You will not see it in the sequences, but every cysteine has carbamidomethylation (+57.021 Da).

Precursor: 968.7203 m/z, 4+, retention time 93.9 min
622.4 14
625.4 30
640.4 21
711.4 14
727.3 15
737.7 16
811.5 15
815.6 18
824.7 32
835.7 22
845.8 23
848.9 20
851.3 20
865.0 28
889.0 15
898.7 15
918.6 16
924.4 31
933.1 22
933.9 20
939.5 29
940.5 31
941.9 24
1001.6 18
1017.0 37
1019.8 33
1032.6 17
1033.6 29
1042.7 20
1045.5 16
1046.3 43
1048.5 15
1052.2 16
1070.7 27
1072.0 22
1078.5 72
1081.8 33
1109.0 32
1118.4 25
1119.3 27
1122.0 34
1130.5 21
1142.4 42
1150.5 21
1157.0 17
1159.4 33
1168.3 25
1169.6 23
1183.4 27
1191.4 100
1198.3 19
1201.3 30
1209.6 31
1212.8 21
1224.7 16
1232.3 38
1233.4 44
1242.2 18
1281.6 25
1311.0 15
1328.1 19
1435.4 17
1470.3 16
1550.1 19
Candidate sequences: unknown

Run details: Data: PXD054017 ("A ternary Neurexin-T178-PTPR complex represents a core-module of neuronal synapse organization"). Species in the dataset: Mus musculus and Rattus norvegicus. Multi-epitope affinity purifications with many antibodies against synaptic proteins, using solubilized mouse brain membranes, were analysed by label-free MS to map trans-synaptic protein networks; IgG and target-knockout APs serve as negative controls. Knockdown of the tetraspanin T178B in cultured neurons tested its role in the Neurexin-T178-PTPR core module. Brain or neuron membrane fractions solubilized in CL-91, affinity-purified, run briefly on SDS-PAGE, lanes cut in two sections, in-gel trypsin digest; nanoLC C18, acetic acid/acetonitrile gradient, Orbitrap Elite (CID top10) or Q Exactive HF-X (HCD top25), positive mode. Conditions of this sample: material: brain membrane fraction; treatment: control IgG affinity purification; method: Orbitrap Elite, CID top10. Digest: trypsin. These are CID spectra. Fragment tolerance: 0.5 m/z.